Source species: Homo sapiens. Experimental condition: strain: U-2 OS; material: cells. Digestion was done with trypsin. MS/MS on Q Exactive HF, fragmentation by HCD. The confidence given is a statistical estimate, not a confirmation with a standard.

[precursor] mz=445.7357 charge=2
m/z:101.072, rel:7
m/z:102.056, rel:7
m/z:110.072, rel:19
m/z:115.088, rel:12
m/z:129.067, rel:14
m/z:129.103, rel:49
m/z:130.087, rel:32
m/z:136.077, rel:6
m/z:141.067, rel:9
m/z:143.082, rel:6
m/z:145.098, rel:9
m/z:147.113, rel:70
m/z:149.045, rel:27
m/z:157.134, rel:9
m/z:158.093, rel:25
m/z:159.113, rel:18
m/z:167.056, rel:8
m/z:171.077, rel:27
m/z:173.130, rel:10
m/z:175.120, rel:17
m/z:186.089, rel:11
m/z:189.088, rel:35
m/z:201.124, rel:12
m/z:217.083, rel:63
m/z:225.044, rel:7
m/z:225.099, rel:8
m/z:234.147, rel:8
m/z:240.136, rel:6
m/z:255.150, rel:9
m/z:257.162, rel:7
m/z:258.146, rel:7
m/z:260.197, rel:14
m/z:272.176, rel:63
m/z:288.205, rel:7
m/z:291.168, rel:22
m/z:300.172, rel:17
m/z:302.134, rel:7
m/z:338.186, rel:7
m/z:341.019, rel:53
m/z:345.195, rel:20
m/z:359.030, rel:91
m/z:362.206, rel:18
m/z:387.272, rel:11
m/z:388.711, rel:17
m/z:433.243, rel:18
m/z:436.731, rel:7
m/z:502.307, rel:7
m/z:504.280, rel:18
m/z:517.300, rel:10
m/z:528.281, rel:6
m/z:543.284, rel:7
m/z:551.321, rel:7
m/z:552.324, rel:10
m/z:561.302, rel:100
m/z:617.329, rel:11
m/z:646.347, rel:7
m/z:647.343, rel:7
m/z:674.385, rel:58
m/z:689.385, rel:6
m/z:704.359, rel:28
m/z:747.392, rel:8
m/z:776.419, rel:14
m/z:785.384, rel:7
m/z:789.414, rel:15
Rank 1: TDLGAAAGSK
Probability: 0.99
Modifications: none
Chemical formula: C36H63N11O15
Mass error: +7.1 ppm
Matched intensity: 41%
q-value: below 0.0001
Protein's organism: Homo sapiens
Observed mass: 889.457 Da
Order not shown by the fragments: none
Annotation:
561.30: y7
147.11: y1
217.08: b2
674.39: y8
129.10: y1-18
189.09: a2
130.09: y1-17
291.17: y3
504.28: y6
362.21: y4
433.24: y5
789.41: y9
234.15: y2
436.73: parent-18^2